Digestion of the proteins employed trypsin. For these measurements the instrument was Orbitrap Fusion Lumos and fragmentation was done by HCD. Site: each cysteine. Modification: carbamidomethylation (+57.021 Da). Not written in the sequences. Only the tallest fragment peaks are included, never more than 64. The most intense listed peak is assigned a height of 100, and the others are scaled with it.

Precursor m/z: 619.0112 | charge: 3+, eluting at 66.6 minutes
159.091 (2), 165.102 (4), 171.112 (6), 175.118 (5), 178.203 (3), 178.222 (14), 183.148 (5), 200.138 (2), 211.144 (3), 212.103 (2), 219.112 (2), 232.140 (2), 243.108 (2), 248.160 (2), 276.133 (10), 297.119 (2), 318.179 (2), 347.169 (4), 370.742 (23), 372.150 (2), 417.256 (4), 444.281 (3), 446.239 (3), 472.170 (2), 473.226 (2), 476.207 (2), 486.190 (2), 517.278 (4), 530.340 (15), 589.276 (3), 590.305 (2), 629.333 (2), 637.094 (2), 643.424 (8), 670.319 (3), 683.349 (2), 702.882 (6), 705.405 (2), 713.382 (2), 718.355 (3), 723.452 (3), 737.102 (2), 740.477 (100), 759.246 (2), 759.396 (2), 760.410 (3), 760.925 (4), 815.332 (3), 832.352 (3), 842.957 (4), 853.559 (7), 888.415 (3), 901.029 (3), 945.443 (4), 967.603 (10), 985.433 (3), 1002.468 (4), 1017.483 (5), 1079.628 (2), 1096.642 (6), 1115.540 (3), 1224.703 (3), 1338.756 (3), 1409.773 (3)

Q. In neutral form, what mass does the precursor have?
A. The calculation (m/z − 1.00728) × 3 returns 1854.012 Da.

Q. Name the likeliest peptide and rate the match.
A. AVFQANQENLPILK[GG]R - 0.99

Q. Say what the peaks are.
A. y5 = 740.477; y5²⁺ = 370.742; y3 = 530.340; y7 = 967.603; int. FQ = 276.133; y4 = 643.424; y6 = 853.559; b2 = 171.112; y8 = 1096.642; int. LP-CO = 183.148; y1 = 175.118; y13²⁺ = 842.957; y2 = 417.256; b9 = 1002.468; b5 = 517.278; int. FQA = 347.169; b4 = 446.239; y11 = 1409.773; y12-H2O²⁺ = 760.410; b9-NH3 = 985.433; y10 = 1338.756; b8 = 888.415; b10 = 1115.540; y9 = 1224.703; y5-NH3 = 723.452; int. LP = 211.144; b3 = 318.179; int. NQE = 372.150; y8-NH3 = 1079.628; int. NQEN = 486.190; int. NQ = 243.108; y11²⁺ = 705.405

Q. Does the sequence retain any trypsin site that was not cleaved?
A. No.

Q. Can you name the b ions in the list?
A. b2, b3, b4, b5, b8, b9 and b10.

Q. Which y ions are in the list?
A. y1, y2, y3, y4, y5, y6, y7, y8, y9, y10, y11 and y13.

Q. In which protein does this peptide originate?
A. Sodium/potassium-transporting ATPase subunit alpha-1 (ATP1A1, P05023), residues 431 to 445.